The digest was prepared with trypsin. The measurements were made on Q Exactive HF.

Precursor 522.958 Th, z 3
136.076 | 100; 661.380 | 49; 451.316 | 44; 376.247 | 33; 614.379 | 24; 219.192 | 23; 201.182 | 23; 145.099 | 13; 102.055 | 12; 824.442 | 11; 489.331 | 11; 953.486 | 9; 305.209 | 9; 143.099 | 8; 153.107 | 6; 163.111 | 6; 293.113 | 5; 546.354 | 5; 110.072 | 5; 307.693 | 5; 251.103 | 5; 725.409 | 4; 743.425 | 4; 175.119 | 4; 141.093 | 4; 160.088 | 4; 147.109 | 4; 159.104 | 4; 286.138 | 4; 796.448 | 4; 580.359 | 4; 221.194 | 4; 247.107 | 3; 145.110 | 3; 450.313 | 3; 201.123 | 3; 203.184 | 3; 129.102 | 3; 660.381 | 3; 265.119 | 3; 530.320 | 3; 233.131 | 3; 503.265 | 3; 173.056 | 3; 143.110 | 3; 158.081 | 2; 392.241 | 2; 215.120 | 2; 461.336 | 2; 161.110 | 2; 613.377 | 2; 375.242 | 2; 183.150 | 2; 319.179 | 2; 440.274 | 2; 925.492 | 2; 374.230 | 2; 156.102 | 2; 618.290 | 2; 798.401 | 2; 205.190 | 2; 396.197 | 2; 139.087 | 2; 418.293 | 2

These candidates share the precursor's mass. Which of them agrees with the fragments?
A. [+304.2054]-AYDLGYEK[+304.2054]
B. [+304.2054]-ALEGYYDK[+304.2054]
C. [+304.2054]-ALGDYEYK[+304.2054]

C
The b and y ions that match come to 5 for A, 3 for B and 10 for C.

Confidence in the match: 0.99
Peak labels: 136.08 is immonium Y, 661.38 is b4, 451.32 is y1, 376.25 is b1, 614.38 is y2, 102.06 is immonium E, 824.44 is b5, 489.33 is b2, 953.49 is b6, 305.21 is intact tag, 293.11 is internal YE, 546.35 is b3, 307.69 is y2++, 725.41 is y3-H2O, 743.43 is y3, 286.14 is internal LGD, 796.45 is a5, 265.12 is internal YE-CO, 173.06 is internal GD, 461.34 is a2, 925.49 is a6